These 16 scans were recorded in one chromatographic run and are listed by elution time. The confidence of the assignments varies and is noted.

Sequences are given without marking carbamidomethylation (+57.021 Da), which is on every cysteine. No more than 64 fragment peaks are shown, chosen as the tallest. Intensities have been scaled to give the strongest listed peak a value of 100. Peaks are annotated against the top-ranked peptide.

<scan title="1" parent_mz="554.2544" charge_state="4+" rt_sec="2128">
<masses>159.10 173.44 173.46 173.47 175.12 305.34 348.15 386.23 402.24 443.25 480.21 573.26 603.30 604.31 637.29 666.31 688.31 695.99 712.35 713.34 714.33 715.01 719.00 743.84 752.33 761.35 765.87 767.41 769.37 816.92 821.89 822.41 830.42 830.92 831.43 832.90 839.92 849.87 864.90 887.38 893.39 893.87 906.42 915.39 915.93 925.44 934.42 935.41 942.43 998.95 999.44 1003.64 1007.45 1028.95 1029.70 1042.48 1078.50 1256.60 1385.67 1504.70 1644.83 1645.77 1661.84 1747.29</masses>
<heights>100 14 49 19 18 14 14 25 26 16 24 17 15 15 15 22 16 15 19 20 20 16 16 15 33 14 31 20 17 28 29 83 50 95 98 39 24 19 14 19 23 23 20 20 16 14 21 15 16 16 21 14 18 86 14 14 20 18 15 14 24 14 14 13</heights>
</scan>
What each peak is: z1 = 159.10, y1 = 175.12, z4 = 386.23, y4 = 402.24, z5 = 443.25, c8++ = 480.21, c10++ = 573.26, c11++ = 637.29, z8 = 712.35, c13++ = 752.33, z15++ = 761.35, c17++ = 915.39, z10 = 942.43, c20++ = 1028.95, z13 = 1256.60
Sequence: DSGCTRHQSVQTEDGPGGVAR (90%)
Modified residues: only the fixed ones; Backbone bonds with an ion: 8 of 20; Source protein: Microtubule-associated serine/threonine-protein kinase 1 (Mast1, Q9R1L5); Protein's organism: Mus musculus

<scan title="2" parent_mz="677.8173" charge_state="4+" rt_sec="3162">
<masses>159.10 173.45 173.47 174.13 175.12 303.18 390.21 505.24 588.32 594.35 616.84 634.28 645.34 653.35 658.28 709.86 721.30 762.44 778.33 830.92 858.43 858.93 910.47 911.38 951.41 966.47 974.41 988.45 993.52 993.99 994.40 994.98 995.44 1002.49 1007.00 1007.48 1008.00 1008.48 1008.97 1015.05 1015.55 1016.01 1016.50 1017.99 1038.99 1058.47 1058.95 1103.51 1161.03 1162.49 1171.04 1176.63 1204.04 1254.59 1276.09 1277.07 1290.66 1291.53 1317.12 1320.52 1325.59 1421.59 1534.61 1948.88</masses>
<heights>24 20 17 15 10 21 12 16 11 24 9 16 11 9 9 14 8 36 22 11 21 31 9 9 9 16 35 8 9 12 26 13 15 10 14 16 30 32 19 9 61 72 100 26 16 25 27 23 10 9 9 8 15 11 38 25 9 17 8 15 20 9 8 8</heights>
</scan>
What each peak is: z1 = 159.10, c1 = 174.13, y1 = 175.12, c2 = 303.18, c3 = 390.21, c4 = 505.24, z11++ = 588.32, z5 = 594.35, z12++ = 616.84, c5 = 634.28, z13++ = 645.34, z14++ = 709.86, c6 = 721.30, z7 = 762.44, c7 = 778.33, z17++ = 858.43, z17++ isotope = 858.93, z19++ = 966.47, c19++ = 974.41, c9 = 994.40, z20++ = 994.98, c21++ = 1058.47, c11 = 1162.49, c23++ = 1171.04, z24++ = 1204.04, c25++ = 1276.09, c12 = 1291.53, c15 = 1534.61
Sequence: RESDESGESAPEEGGEGARAPQPIPR (99%)
Modified residues: none; Backbone bonds with an ion: 17 of 25; Source protein: Autophagy-related protein 9A (Atg9a, Q68FE2); Protein's organism: Mus musculus

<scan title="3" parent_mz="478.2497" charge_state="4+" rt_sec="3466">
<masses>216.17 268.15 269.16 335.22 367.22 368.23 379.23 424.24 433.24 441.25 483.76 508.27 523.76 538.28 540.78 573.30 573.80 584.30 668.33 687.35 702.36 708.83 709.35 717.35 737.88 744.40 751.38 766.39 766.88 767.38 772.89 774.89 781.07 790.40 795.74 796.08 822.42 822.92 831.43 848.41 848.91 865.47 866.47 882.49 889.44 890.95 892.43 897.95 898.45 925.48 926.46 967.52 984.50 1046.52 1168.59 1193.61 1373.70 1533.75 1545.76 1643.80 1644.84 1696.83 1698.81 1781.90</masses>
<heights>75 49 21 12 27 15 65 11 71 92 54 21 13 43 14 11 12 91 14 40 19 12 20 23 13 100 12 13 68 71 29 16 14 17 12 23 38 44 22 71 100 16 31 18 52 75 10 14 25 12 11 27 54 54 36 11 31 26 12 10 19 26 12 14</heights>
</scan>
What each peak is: c2 = 216.17, z2 = 268.15, z2+H = 269.16, z3 = 367.22, z3+H = 368.23, c3 = 379.23, z4 = 424.24, z8++ = 433.24, z9++ = 483.76, c4 = 508.27, c10++ = 523.76, z5 = 538.28, z11++ = 540.78, c11++ = 573.30, c11++ isotope = 573.80, z12++ = 584.30, c13++ = 687.35, z14++ = 702.36, c6 = 744.40, z7 = 766.39, z15++ = 766.88, z15++ isotope = 767.38, c15++ = 772.89, c16++ = 822.42, c16++ isotope = 822.92, c7 = 831.43, z16++ = 848.41, z16++ isotope = 848.91, z8 = 865.47, z8+H = 866.47, c17++ = 890.95, z17++ = 897.95, z17++ isotope = 898.45, z9+H = 967.52, c10 = 1046.52, z12+H = 1168.59, c13 = 1373.70, z15+H = 1533.75, z16+H = 1696.83
Sequence: VVYEVHSGGTVVENGVHK (99%)
Modified residues: none; Backbone bonds with an ion: 14 of 17; Source protein: Isoform 7 of PALM2-AKAP2 fusion protein (Pakap, O54931-7); Protein's organism: Mus musculus

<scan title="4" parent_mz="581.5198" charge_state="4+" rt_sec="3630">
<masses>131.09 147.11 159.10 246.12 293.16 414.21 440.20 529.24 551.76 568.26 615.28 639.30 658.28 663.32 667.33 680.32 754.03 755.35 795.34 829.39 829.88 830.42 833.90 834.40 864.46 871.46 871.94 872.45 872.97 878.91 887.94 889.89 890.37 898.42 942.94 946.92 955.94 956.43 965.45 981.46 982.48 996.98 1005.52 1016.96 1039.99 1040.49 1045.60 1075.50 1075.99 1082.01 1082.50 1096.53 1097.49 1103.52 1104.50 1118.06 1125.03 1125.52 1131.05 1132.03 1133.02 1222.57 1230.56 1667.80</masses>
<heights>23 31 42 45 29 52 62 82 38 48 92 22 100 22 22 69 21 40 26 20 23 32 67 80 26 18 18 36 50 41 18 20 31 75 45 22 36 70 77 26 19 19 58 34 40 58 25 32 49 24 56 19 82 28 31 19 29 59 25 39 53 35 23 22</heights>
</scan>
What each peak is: z1 = 131.09, y1 = 147.11, z2 = 246.12, c2 = 293.16, z4 = 414.21, c3 = 440.20, z5 = 529.24, z10++ = 551.76, c4 = 568.26, z6 = 658.28, c5 = 667.33, c11++ = 680.32, z7 = 795.34, z15++ = 829.39, z15++ isotope = 829.88, c14++ = 833.90, c14++ isotope = 834.40, z16++ = 878.91, c15++ = 898.42, z17++ = 942.94, c16++ = 955.94, z9 = 965.45, y9 = 981.46, c8 = 1005.52, c18++ = 1039.99, c18++ isotope = 1040.49, c19++ = 1097.49, z10+H = 1103.52, c10 = 1222.57
Sequence: FQM[Oxidation]QVLPQCGHAVHEDAPDK (99%)
Modified residues: oxidation on M3; Backbone bonds with an ion: 13 of 19; Source protein: Protein phosphatase methylesterase 1 (Ppme1, Q8BVQ5); Protein's organism: Mus musculus

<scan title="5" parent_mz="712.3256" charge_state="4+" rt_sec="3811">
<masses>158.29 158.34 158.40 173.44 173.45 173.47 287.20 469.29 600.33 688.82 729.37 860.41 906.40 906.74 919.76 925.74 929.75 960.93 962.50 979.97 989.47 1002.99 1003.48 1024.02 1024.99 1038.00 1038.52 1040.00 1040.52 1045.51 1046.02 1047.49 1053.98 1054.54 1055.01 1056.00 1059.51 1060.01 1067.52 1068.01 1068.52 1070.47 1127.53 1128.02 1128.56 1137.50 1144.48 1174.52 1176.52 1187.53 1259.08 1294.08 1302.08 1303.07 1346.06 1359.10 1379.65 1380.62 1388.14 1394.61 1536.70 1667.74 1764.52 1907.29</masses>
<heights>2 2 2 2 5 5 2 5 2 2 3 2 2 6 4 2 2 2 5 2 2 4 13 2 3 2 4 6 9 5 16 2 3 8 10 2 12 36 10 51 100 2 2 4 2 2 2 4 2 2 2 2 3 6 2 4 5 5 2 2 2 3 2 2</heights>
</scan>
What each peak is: z2 = 287.20, c24+++ = 906.40, c24+++ isotope = 906.74, z16++ = 960.93, c21++ = 1127.53, c21++ isotope = 1128.02, c24++ = 1359.10
Sequence: IDSAATSTYEVGNPPDYRGQNCM[Oxidation]RK (60%)

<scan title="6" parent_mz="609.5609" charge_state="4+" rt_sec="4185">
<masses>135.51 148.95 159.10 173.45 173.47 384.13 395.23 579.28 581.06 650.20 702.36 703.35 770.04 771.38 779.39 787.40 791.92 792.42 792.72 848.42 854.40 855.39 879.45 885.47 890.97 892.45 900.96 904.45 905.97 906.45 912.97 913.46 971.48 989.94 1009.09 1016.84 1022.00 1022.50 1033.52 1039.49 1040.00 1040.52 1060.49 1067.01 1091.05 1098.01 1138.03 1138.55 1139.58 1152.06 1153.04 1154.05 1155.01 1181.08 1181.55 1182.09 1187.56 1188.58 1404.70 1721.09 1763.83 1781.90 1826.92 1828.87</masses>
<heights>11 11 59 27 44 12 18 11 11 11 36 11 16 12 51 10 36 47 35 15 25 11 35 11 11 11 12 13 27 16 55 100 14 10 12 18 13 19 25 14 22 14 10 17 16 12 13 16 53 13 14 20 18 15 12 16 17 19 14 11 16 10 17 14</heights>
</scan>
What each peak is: z1 = 159.10, z3 = 395.23, z12++ = 702.36, z14++ = 779.39, c16++ = 791.92, c16++ isotope = 792.42, z7 = 854.40, c9 = 879.45, c18++ = 890.97, z9 = 1022.50, c11 = 1033.52, z20++ = 1039.49, z20++ isotope = 1040.00, c22++ = 1139.58, z12+H = 1404.70
Sequence: LLDDPGPPGGPRPQAPTPCTHVR (90%)
Modified residues: only the fixed ones; Backbone bonds with an ion: 8 of 22; Source protein: Glutamate receptor ionotropic, kainate 5 (Grik5, Q61626); Protein's organism: Mus musculus

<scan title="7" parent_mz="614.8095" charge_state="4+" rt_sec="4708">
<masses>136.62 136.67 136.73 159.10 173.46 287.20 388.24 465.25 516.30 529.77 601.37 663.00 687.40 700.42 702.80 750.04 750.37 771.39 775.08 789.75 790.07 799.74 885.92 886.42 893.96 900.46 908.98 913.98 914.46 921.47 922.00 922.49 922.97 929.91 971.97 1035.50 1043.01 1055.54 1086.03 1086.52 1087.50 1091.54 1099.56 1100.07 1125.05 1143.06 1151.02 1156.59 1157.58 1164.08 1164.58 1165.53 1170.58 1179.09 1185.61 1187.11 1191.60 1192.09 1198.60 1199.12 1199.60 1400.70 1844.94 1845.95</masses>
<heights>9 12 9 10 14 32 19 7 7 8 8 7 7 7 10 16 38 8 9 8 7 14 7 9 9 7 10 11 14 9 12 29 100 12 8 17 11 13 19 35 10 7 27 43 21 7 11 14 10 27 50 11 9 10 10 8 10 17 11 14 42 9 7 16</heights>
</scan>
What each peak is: z2 = 287.20, z3 = 388.24, z8++ = 465.25, z4 = 516.30, z9++ = 529.77, c6 = 687.40, z6 = 700.42, z15++ = 885.92, z15++ isotope = 886.42, c18++ = 1035.50, c19++ = 1086.03, c19++ isotope = 1086.52
Sequence: ENLLLSDSPPCRENDAIQTRK (90%)
Modified residues: only the fixed ones; Backbone bonds with an ion: 7 of 20; Source protein: Rho-associated protein kinase 2 (Rock2, P70336); Protein's organism: Mus musculus

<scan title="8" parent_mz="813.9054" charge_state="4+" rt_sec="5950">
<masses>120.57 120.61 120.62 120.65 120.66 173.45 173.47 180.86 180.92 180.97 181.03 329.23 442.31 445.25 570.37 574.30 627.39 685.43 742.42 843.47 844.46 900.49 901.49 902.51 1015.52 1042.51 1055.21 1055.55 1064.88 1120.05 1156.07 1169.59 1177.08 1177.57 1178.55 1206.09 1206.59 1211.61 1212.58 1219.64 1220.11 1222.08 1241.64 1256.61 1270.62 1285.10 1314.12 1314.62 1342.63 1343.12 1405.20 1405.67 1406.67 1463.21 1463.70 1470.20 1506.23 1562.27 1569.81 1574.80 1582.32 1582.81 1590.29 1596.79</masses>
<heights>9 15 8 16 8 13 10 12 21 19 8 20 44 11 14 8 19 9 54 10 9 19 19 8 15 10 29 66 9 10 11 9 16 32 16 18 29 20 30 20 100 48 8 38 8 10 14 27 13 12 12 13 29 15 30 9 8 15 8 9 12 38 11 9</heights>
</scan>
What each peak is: z3 = 329.23, z4 = 442.31, c4 = 445.25, z5 = 570.37, c5 = 574.30, z6 = 627.39, z7 = 742.42, z8 = 843.47, z9 = 900.49, z9 isotope = 901.49, z10 = 1015.52, z21++ = 1042.51, c22++ = 1120.05, z12 = 1169.59, z23++ = 1177.08, c23++ = 1177.57, c24++ = 1206.09, c24++ isotope = 1206.59, z13+H = 1241.64, c25++ = 1256.61, c26++ = 1314.12, c26++ isotope = 1314.62, c27++ = 1342.63, z28++ = 1405.20, c28++ = 1406.67, c29++ = 1463.21, c31++ = 1562.27
Sequence: ARAEEAAGQLRQELCQAGGAGPDGTDGQLVVK (90%)
Modified residues: only the fixed ones; Backbone bonds with an ion: 14 of 31; Source protein: Retinol dehydrogenase 14 (Rdh14, Q9ERI6); Protein's organism: Mus musculus

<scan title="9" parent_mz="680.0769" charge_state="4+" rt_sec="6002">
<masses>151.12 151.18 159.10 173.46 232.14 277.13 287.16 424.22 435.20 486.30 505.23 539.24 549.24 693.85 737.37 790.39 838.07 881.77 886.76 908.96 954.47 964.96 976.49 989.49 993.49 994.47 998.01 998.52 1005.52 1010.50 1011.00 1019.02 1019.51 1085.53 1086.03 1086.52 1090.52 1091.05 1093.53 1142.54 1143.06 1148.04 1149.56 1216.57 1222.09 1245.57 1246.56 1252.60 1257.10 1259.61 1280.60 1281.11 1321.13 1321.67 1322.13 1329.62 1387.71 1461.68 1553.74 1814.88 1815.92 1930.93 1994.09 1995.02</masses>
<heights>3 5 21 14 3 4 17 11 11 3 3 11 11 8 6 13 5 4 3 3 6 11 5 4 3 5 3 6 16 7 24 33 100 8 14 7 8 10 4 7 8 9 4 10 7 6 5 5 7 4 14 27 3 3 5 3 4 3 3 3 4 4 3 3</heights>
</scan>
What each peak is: z1 = 159.10, y2 = 232.14, c2 = 277.13, z3 = 287.16, z4 = 424.22, c4 = 435.20, z5 = 539.24, c5 = 549.24, z13++ = 693.85, z14++ = 737.37, c8 = 790.39, z18++ = 964.96, z21++ = 1085.53, z21++ isotope = 1086.03, c21++ = 1090.52, z22++ = 1142.54, c22++ = 1148.04, c23++ = 1216.57, c12 = 1245.57, c25++ = 1280.60, c25++ isotope = 1281.11, z13+H = 1387.71, z17+H = 1814.88
Sequence: VCASNAIGDGPWSQPLVVSSHDHAGR (90%)
Modified residues: only the fixed ones; Backbone bonds with an ion: 10 of 25; Source protein: Tyrosine-protein kinase receptor TYRO3 (Tyro3, P55144); Protein's organism: Mus musculus

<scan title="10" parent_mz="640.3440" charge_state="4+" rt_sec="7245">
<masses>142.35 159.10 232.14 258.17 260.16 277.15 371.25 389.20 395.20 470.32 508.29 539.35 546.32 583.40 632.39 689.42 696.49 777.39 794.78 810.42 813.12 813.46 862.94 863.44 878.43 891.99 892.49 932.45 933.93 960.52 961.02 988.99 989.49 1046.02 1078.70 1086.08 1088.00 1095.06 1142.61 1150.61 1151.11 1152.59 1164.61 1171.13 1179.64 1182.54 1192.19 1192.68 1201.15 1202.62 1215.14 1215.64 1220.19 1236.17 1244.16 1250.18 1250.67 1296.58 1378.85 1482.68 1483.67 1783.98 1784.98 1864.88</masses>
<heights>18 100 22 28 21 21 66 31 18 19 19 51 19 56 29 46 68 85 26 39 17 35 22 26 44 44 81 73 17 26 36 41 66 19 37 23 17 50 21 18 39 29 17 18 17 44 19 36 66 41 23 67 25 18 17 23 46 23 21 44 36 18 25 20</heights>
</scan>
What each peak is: z2 = 232.14, c3 = 277.15, z3 = 395.20, z4 = 508.29, c6 = 546.32, c22+++ = 810.42, c16++ = 862.94, c16++ isotope = 863.44, c21++ = 1164.61, c22++ = 1215.14
Sequence: TTGLVGLAVCDTPHERLTILYTK (90%)
Modified residues: only the fixed ones; Backbone bonds with an ion: 7 of 22; Source protein: NADH dehydrogenase [ubiquinone] 1 alpha subcomplex subunit 5 (Ndufa5, Q9CPP6); Protein's organism: Mus musculus

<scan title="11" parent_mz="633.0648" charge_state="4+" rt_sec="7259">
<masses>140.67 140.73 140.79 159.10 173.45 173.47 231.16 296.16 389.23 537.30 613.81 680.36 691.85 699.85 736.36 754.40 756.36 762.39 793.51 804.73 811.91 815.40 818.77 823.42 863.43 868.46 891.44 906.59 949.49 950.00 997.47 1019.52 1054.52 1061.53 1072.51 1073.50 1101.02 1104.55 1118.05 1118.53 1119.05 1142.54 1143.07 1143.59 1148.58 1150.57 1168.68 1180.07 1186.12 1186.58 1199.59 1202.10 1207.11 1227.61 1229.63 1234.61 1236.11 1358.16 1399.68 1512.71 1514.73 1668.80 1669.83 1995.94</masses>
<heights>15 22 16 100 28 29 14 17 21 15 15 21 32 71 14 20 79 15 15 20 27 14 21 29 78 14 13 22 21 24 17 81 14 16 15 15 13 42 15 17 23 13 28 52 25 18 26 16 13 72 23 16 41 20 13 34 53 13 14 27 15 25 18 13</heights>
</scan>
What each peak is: z1 = 159.10, z2 = 296.16, z4 = 537.30, z12++ = 691.85, z13++ = 756.36, z20+++ = 804.73, c7 = 863.43, c17++ = 997.47, c8 = 1019.52, c19++ = 1118.05, z19++ = 1142.54, c9 = 1148.58, c20++ = 1186.58
Sequence: TQELNM[Oxidation]LREQTSELASELQHR (90%)
Modified residues: oxidation on M6; Backbone bonds with an ion: 8 of 20; Source protein: GRIP1-associated protein 1 (Gripap1, Q8VD04); Protein's organism: Mus musculus

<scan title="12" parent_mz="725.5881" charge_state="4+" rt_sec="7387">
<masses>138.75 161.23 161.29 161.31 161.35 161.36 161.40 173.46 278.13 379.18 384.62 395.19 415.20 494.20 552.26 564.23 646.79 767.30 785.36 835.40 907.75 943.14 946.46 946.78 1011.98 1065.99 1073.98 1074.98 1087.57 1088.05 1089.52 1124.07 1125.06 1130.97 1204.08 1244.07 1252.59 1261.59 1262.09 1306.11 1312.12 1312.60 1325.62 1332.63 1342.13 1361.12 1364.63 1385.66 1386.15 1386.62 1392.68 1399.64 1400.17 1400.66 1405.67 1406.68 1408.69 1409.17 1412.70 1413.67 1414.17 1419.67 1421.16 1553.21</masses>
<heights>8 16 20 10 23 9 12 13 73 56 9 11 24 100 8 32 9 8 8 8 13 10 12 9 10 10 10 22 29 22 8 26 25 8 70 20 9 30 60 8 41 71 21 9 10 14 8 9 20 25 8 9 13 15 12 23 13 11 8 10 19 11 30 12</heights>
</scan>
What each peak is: z2 = 278.13, z3 = 379.18, y3 = 395.19, c3 = 415.20, z4 = 494.20, z10++ = 646.79, y6 = 767.30, z17++ = 1065.99, c9 = 1089.52, c18++ = 1124.07, c19++ = 1204.08, c20++ = 1261.59, c20++ isotope = 1262.09, c21++ = 1312.12, c11 = 1332.63, z11 = 1405.67, z11+H = 1406.68
Sequence: YAYLLESTMNEYIEQRKPCDTM[Oxidation]K (90%)
Modified residues: oxidation on M22; Backbone bonds with an ion: 10 of 22

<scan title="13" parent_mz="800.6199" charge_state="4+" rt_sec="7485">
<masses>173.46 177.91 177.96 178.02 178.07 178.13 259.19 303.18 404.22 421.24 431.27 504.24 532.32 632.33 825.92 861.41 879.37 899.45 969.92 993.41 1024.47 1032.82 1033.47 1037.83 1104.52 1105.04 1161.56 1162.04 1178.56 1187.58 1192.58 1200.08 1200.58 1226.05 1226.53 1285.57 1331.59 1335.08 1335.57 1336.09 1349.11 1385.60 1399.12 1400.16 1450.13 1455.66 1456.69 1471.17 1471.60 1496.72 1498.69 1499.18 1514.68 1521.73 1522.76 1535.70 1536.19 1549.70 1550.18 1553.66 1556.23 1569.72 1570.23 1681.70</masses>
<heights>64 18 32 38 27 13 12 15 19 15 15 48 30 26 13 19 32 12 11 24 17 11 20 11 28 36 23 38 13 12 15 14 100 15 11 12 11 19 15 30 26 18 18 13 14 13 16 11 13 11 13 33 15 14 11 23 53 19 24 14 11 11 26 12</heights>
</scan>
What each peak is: z2 = 259.19, z4 = 431.27, c6 = 504.24, z5 = 532.32, c9 = 879.37, c10 = 993.41, z27+++ = 1032.82, z18++ = 1104.52, z19++ = 1161.56, c23++ = 1335.08, z22++ = 1349.11, c24++ = 1385.60, c27++ = 1535.70, c27++ isotope = 1536.19
Sequence: STSGPGMPM[Oxidation]NWPQFEEWNPDLPHTTAKK (55%); STSGPGM[Oxidation]PMNWPQFEEWNPDLPHTTAKK (35%)
Source protein: Protein kinase C and casein kinase substrate in neurons protein 1 (Pacsin1, Q61644); Protein's organism: Mus musculus

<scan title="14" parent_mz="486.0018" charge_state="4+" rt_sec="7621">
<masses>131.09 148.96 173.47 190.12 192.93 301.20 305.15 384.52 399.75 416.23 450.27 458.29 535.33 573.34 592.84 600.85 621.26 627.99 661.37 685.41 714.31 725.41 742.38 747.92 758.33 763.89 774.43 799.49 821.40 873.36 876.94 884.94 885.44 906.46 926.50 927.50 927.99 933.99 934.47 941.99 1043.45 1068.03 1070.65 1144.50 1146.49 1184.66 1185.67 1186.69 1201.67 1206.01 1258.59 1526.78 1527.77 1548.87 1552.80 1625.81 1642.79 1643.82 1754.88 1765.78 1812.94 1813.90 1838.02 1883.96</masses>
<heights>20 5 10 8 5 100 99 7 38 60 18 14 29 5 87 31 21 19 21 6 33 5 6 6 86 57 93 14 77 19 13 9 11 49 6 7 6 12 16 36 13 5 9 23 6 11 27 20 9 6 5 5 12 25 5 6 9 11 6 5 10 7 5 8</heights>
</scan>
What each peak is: z1 = 131.09, c2 = 190.12, z3 = 301.20, c3 = 305.15, z7++ = 399.75, z4 = 416.23, z8++ = 450.27, z10++ = 535.33, z5+H = 573.34, z11++ = 592.84, c6 = 621.26, z12++ = 661.37, z6 = 685.41, c7 = 758.33, c14++ = 763.89, c15++ = 821.40, c8 = 873.36, z16++ = 876.94, c17++ = 906.46, z10+H = 1070.65, c11 = 1144.50, c14 = 1526.78
Sequence: ATDCVGHDVATLLRDAVK (99%)
Modified residues: only the fixed ones; Backbone bonds with an ion: 11 of 17; Source protein: Hexokinase-1 (Hk1, P17710); Protein's organism: Mus musculus

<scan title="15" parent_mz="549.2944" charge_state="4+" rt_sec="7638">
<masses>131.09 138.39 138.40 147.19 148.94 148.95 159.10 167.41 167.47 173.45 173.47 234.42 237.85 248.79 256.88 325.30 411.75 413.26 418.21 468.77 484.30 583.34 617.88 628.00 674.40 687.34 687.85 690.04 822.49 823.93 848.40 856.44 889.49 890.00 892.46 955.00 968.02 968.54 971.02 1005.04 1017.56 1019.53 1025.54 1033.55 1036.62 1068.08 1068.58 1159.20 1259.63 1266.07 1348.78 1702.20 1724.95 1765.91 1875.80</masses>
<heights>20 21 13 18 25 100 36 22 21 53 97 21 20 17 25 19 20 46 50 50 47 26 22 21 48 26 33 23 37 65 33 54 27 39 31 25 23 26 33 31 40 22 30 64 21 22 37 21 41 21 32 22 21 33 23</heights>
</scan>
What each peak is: z1 = 131.09, z8++ = 411.75, z4 = 413.26, c3 = 418.21, z9++ = 468.77, z5 = 484.30, z13++ = 674.40, c12++ = 687.34, z8 = 822.49, c7 = 848.40, c15++ = 856.44, z17++ = 889.49, z17++ isotope = 890.00, c11 = 1259.63
Sequence: EDRMALDNLLANLPQAKPGK (90%)
Modified residues: none; Backbone bonds with an ion: 7 of 19; Source protein: GTPase-activating protein and VPS9 domain-containing protein 1 (Gapvd1, Q6PAR5); Protein's organism: Mus musculus

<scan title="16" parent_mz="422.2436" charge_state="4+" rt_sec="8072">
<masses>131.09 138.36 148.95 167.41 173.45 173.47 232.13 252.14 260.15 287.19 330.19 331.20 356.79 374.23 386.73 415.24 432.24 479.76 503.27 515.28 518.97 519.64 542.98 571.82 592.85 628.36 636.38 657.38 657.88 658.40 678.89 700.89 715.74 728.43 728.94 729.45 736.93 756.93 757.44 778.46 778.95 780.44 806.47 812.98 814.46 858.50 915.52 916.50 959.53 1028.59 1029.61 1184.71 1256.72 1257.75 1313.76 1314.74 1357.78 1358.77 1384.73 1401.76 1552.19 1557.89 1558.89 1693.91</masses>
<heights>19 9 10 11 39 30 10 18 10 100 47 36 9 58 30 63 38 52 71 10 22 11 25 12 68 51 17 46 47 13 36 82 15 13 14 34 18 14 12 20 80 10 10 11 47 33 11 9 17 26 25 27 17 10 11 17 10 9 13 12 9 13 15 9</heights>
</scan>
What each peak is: z1 = 131.09, c2 = 232.13, z4++ = 252.14, z2 = 287.19, z5++ = 330.19, c3 = 331.20, z3 = 374.23, z6++ = 386.73, z7++ = 415.24, c4 = 432.24, z8++ = 479.76, z4 = 503.27, z9++ = 515.28, z14+++ = 518.97, z10++ = 571.82, c11++ = 592.85, z11++ = 628.36, c12++ = 657.38, c12++ isotope = 657.88, z12++ = 678.89, c13++ = 700.89, z13++ = 728.43, c7 = 729.45, c14++ = 778.95, c8 = 858.50, c9 = 915.52, z8+H = 959.53, c10 = 1028.59, c11 = 1184.71, c12 = 1313.76, z12+H = 1357.78
Sequence: DVVTLLAEGLRESRK (99%)
Modified residues: none; Backbone bonds with an ion: 14 of 14; Source protein: Branched-chain alpha-ketoacid dehydrogenase kinase (Bckdk, O55028); Protein's organism: Mus musculus

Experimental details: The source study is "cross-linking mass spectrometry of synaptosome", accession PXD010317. Sampled organism(s): Mus musculus. Cross-linking mass spectrometry with the MS-cleavable cross-linker DSSO was used to map protein-protein interactions and complex architecture in synaptosome and microsome fractions from mouse hippocampus and cerebellum. Each preparation was fractionated by strong cation exchange and the later, higher-charged fractions were analysed by LC-MS. Experimental condition: run type: fraction series; strain: C57BL/6; material: hippocampus; extract: synaptosome fraction; treatment: DSSO cross-linking; fraction: SCX fraction 17. The peptides result from digestion with trypsin. For these measurements the instrument was LTQ Orbitrap Elite and fragmentation was done by ETD.